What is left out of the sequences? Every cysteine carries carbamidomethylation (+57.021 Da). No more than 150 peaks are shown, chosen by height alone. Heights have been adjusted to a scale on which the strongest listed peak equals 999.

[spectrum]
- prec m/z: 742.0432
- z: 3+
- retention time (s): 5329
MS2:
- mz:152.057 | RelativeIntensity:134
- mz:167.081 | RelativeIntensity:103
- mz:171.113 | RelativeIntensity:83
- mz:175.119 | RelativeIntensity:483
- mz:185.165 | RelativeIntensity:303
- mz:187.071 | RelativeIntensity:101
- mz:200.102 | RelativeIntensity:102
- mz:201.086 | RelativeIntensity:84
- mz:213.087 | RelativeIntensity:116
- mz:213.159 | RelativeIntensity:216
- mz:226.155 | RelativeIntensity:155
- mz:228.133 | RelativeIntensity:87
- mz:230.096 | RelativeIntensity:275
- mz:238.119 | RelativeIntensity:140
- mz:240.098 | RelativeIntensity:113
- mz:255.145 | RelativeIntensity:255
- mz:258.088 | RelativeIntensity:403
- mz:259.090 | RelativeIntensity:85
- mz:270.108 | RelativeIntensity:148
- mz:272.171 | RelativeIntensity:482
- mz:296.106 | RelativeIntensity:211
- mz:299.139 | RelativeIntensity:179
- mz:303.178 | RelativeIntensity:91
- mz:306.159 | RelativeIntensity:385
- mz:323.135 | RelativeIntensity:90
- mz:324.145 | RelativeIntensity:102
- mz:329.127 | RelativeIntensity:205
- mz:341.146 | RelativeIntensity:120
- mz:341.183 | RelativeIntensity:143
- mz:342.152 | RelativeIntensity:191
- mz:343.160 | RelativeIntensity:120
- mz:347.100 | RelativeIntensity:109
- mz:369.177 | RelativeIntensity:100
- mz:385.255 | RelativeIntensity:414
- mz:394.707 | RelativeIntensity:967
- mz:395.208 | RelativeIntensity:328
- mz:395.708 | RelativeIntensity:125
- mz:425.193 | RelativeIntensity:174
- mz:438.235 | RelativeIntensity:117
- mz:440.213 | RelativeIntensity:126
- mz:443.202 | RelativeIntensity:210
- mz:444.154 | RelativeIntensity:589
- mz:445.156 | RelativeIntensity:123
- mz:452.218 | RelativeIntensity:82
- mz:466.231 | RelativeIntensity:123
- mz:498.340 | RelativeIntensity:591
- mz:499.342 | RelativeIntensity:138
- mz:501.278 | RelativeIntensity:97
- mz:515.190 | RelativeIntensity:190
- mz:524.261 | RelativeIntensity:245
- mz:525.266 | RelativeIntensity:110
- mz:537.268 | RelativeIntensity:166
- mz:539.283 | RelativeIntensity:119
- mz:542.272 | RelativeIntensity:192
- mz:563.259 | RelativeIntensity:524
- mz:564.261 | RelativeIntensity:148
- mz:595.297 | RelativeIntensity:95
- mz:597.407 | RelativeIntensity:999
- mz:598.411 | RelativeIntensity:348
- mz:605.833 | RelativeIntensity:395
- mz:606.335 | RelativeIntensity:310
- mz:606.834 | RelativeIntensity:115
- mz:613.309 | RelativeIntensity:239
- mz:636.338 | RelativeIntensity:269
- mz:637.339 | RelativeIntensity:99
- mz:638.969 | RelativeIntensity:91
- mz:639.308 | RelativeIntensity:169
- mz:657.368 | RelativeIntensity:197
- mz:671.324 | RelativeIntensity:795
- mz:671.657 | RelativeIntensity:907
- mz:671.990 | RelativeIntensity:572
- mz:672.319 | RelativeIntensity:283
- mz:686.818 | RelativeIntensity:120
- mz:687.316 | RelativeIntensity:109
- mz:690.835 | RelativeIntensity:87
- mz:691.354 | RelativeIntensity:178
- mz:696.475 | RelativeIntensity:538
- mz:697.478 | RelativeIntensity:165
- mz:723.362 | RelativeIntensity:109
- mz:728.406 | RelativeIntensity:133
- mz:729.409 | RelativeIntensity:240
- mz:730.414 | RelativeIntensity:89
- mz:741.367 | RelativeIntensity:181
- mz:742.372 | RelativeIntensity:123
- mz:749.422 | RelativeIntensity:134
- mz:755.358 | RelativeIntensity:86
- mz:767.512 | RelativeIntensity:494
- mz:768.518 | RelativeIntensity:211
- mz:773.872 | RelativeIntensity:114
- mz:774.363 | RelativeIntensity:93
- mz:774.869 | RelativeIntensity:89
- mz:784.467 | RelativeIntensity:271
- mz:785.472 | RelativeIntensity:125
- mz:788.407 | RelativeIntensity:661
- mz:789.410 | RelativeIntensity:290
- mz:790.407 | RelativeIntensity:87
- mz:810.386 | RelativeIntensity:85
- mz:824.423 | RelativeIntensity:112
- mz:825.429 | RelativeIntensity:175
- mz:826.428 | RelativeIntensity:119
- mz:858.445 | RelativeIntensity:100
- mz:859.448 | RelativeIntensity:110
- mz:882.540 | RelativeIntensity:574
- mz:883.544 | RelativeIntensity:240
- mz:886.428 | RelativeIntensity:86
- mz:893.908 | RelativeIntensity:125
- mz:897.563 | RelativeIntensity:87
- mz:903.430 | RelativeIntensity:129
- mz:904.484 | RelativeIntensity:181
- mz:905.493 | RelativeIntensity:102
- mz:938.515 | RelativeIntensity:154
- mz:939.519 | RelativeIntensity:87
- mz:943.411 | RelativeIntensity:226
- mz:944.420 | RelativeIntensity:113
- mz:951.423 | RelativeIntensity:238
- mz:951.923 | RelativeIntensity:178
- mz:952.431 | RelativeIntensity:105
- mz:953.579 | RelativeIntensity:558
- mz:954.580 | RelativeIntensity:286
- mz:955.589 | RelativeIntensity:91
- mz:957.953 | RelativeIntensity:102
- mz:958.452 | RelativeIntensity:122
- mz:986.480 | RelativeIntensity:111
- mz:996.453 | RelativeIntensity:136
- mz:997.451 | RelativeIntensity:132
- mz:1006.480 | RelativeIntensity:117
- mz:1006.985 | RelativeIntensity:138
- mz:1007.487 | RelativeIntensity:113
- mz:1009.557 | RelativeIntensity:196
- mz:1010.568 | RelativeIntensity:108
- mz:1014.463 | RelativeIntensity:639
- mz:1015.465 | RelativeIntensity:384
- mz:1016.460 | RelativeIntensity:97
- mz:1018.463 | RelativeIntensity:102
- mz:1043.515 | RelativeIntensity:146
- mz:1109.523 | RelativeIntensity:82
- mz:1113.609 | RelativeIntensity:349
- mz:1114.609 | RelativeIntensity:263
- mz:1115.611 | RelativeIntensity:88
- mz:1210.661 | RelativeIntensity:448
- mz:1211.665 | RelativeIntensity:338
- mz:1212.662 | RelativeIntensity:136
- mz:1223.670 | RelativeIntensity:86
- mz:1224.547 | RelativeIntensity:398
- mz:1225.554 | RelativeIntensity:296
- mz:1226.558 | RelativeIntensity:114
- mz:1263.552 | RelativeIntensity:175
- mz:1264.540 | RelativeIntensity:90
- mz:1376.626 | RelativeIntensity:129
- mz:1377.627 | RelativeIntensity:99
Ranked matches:
- VLPPDGVAVINMDDPKGAEMR [99%]
Modifications: none | Chemical formula: C95H158N26O31S2 | Error: +2.2 ppm | Bond coverage: 13 of 20 | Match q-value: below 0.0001 | From protein: UDP-N-acetylmuramoyl-L-alanyl-D-glutamate--2,6-diaminopimelate ligase (murE, Q5LU76) | Taxon: Ruegeria pomeroyi | Precursor neutral mass: 2223.108 Da | Residues whose order the peaks leave open: V1-L2, P4-V7, N11-M12, G17-E19
Peak annotations: 175.119 y1; 185.165 a2; 213.159 b2; 228.133 int. GVA; 270.108 int. PDG; 306.159 y2; 341.183 int. DPK; 343.160 int. DGVA; 369.177 int. PDGV; 394.707 y7^2; 395.208 y7^2 13C; 395.708 y7^2 13C2; 440.213 int. PDGVA; 452.218 y8^2; 466.231 int. PPDGV; 537.268 int. PPDGVA; 539.283 int. PDGVAV; 563.259 y5; 564.261 y5 13C; 638.969 y18^3; 639.308 y18^3 13C; 671.324 y19^3; 671.657 y19^3 13C; 671.990 y19^3 13C2; 672.319 y19^3 13C3; 691.354 y6; 749.422 b8; 773.872 y14^2; 788.407 y7; 789.410 y7 13C; 790.407 y7 13C2; 903.430 y8; 957.953 y18^2; 958.452 y18^2 13C; 1006.480 y19^2; 1006.985 y19^2 13C; 1007.487 y19^2 13C2; 1018.463 y9; 1263.552 y11; 1376.626 y12; 1377.627 y12 13C
Likely co-fragmented peptide: GFHTVAQSDAPCADAVVILPR (3+, m/z 742.04): 272.171 y2; 385.255 y3; 443.202 b4; 498.340 y4; 542.272 b5; 597.407 y5; 613.309 b6; 696.475 y6; 741.367 b7; 767.512 y7; 882.540 y8; 953.579 y9; 1014.463 b10; 1113.609 y10; 1210.661 y11

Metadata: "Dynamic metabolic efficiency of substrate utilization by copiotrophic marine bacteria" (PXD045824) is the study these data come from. Organisms in this study: Alteromonas macleodii and Ruegeria pomeroyi DSS-3. Experimental condition: strain: DSS-3; material: cells; medium: glucose + acetate. Digestion was done with trypsin. Run on Orbitrap Fusion.